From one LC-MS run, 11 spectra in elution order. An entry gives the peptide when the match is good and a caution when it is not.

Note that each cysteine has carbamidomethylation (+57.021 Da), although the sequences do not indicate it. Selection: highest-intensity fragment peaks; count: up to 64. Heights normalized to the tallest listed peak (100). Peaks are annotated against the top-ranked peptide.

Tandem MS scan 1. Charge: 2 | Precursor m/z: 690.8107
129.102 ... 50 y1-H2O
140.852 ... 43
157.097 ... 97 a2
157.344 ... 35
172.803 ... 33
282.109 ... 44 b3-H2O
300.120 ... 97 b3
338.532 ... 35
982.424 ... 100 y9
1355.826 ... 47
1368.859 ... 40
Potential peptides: {"SPDVSDDSESSKK": "possible"}
Neutral mass: 1379.607 Da

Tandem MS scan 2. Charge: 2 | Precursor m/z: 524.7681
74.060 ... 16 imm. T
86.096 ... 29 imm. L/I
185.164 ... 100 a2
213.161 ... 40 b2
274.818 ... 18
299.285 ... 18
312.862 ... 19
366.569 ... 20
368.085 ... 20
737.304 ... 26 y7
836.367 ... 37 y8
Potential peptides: {"VIVGSSTDDR": "possible"}
Neutral mass: 1047.522 Da

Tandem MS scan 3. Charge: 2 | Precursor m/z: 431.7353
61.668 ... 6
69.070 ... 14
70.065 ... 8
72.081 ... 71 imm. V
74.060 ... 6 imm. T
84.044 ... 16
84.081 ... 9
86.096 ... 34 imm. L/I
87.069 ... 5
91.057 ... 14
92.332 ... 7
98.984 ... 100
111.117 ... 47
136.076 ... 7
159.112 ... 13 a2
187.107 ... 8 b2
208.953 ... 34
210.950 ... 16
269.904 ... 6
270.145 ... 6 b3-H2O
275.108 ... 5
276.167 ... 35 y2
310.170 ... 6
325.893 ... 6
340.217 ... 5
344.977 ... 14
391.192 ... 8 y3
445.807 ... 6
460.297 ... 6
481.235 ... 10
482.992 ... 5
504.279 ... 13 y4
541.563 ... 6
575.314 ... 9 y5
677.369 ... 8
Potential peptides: {"VSTAIDTR": "confident"}
Formula: C35H63N11O14; Calculated monoisotopic mass: 861.4556 Da; Neutral mass: 861.456 Da

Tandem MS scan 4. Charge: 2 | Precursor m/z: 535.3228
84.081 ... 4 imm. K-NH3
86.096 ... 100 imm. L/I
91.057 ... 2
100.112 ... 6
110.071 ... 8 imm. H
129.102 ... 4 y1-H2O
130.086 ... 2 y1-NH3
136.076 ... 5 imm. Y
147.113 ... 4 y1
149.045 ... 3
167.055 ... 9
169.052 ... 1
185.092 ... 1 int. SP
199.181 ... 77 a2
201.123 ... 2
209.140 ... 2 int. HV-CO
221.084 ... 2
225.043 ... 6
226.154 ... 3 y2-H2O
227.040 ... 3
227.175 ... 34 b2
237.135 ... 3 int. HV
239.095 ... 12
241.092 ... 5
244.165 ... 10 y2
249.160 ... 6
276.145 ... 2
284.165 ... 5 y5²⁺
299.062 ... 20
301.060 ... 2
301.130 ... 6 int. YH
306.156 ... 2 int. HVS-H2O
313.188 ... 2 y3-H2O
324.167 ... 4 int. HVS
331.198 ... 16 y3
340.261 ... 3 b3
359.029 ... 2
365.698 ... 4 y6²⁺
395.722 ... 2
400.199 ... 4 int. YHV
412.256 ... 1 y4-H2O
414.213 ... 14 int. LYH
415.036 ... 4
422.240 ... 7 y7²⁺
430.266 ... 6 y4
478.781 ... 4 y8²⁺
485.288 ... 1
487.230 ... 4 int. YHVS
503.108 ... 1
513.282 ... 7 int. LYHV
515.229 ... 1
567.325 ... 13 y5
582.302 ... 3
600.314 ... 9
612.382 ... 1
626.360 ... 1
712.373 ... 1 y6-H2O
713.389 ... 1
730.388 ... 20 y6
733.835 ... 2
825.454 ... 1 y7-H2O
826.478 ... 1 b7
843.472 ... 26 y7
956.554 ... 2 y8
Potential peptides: {"LILYHVSPK": "confident"}
Formula: C52H84N12O12; Calculated monoisotopic mass: 1068.6332 Da; Neutral mass: 1068.631 Da

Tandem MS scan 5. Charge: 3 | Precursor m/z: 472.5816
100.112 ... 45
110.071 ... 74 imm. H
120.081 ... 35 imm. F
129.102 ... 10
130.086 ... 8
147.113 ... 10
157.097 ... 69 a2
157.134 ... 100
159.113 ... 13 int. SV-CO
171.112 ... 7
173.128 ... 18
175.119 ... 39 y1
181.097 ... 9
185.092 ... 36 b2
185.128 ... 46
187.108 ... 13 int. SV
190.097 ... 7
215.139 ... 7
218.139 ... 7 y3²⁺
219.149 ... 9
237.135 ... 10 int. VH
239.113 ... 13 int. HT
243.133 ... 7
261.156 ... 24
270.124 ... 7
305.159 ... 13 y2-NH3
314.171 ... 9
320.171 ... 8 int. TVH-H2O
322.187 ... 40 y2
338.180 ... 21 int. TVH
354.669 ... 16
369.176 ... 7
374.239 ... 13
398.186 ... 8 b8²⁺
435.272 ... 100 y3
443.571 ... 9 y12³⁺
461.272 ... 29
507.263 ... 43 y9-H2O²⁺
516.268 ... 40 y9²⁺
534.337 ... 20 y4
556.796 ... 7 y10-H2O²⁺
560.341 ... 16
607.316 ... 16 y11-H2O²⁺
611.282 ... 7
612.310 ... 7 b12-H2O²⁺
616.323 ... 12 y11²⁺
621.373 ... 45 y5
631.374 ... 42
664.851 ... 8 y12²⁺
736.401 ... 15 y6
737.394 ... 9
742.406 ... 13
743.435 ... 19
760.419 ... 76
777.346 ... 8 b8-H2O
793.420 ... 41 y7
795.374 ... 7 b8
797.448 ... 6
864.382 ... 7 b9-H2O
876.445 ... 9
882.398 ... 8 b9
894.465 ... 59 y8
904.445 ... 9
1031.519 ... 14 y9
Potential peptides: {"SPTVHTGDSVIFR": "confident"}
Formula: C62H98N18O20; Calculated monoisotopic mass: 1414.7205 Da; Neutral mass: 1414.723 Da
Likely co-fragmented peptide: ALEAVSLGGK [z=2] - 147.113 (y1), 185.128 (b2), 261.156 (y3), 314.171 (b3), 374.239 (y4), 461.272 (y5), 560.341 (y6), 631.374 (y7), 760.419 (y8)

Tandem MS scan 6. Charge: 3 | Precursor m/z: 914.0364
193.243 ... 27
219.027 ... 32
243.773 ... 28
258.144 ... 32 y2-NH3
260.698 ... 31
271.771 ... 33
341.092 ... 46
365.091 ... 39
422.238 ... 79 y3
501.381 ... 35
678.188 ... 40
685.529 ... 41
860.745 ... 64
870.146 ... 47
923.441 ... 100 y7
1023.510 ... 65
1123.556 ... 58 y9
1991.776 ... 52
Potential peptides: {"ECSADGGEGDACASSYTVCNNIFQK": "possible"}
Neutral mass: 2739.087 Da

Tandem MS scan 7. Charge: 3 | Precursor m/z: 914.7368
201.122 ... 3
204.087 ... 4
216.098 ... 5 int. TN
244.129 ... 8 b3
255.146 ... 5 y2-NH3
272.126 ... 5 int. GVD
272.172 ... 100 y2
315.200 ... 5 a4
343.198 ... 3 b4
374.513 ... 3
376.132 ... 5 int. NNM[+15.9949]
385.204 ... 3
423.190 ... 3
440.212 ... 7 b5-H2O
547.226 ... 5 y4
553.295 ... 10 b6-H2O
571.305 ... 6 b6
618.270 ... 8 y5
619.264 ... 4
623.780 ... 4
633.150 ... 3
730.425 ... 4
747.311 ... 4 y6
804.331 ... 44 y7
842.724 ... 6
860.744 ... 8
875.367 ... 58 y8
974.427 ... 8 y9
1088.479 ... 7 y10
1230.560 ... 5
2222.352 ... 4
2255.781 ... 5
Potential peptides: {"SVGVDIVNNM[+15.9949]NSFCTNVAGEACDPR": "probable"}
Formula: C110H176N34O42S3; Calculated monoisotopic mass: 2741.1843 Da; Neutral mass: 2741.189 Da

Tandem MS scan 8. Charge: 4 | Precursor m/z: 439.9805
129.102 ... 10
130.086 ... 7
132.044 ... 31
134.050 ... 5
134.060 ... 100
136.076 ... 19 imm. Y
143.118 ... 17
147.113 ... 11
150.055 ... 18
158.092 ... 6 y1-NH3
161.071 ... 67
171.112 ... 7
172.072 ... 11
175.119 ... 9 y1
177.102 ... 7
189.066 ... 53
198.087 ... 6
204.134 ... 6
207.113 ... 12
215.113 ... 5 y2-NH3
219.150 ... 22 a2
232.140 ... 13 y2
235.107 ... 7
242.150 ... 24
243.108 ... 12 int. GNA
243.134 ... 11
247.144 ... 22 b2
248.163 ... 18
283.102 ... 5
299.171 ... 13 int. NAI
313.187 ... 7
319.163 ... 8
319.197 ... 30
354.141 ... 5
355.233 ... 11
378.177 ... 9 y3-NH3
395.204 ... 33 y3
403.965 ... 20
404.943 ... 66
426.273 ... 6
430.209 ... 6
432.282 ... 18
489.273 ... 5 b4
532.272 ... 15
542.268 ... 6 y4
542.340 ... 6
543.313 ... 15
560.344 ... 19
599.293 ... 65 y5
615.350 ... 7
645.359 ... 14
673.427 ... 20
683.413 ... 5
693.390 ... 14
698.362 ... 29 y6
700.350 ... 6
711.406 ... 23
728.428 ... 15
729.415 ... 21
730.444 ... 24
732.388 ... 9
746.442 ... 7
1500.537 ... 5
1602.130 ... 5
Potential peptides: {"FVLESQGNAIVGFYGR": "confident"}
Formula: C81H121N21O23; Calculated monoisotopic mass: 1755.8944 Da; Neutral mass: 1755.893 Da

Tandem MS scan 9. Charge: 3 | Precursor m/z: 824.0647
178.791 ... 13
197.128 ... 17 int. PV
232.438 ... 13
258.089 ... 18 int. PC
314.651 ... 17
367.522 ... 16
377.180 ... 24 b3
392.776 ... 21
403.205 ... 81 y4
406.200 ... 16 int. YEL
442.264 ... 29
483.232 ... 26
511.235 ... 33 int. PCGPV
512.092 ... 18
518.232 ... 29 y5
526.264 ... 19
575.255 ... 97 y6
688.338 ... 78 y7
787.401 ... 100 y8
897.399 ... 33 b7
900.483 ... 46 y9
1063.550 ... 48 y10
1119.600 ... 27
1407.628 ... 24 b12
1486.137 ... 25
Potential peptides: {"VYNYELDPCGPVYIVIGDGGNR": "probable"}
Formula: C110H164N28O35S; Calculated monoisotopic mass: 2469.1635 Da; Neutral mass: 2469.172 Da

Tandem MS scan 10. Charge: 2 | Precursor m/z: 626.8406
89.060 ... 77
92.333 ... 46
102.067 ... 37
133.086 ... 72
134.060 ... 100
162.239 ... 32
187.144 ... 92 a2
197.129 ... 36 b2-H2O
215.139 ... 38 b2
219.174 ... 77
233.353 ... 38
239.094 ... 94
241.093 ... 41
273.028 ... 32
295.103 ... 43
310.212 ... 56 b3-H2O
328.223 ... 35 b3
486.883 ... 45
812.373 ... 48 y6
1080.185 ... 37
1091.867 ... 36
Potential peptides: {"LTILSFMWNK": "probable"}
Formula: C60H93N13O14S; Calculated monoisotopic mass: 1251.6686 Da; Neutral mass: 1251.667 Da

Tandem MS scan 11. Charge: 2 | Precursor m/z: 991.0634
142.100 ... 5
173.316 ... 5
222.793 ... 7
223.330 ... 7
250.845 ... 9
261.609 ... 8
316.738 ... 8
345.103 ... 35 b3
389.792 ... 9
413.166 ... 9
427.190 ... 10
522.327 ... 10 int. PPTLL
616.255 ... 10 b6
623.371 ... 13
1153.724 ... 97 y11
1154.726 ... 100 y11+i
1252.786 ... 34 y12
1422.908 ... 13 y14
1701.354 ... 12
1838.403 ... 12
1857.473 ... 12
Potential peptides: {"DNDLTGIVPPTLLTLASLK": "probable"}
Formula: C89H153N21O29; Calculated monoisotopic mass: 1980.1143 Da; Neutral mass: 1980.112 Da

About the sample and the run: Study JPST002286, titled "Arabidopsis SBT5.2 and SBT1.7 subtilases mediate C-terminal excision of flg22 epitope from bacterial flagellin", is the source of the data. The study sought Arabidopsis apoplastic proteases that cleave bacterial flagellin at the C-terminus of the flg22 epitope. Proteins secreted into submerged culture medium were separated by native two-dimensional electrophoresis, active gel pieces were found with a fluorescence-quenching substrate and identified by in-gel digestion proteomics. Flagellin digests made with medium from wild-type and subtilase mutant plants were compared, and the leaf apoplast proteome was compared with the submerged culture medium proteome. Recorded for this sample: organism: Arabidopsis thaliana; strain: Columbia; material: native 2D gel piece of submerged culture medium; genotype: wild type; medium: B5 liquid medium with 1% sucrose; extract: in-gel Lys-C/trypsin digest. Enzymatic digestion was performed using trypsin. Note that the data were acquired on Q Exactive with HCD fragmentation.